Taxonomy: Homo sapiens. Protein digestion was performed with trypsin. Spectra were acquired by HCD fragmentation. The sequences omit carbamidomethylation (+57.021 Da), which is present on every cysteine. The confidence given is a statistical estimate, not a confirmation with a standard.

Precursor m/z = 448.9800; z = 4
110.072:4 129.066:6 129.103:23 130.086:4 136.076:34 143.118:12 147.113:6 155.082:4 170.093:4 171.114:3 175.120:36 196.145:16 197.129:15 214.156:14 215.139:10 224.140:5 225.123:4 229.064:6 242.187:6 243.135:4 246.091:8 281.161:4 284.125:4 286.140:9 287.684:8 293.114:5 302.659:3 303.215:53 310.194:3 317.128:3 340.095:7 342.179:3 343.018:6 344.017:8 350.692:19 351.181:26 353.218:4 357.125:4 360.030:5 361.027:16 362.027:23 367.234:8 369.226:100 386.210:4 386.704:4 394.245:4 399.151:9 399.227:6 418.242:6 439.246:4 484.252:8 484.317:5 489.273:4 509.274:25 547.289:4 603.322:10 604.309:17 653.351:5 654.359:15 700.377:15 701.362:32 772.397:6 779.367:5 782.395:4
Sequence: LKEIYENMAPGEN[Deamidated]KR (0.99)
PTMs: deamidation on N13
Calculated mass: 1791.8825 Da
Share of listed intensity explained: 34%
Taxon: Homo sapiens
Order not fixed by the main ion series: L1-K2, E3-I4, Y5-M8
Ion assignments:
ion	m/z
y1	175.120
y2	303.215
y3	418.242
y4	547.289
y5	604.309
y5^2	302.659
y6	701.362
y6^2	351.181
y7	772.397
y7^2	386.704
b2	242.187
b4	484.317
y6-H2O^2	342.179
b3-H2O	353.218
int PGE	284.125
int NMA	317.128
int PGEN[Deamidated]	399.151
imm. Y	136.076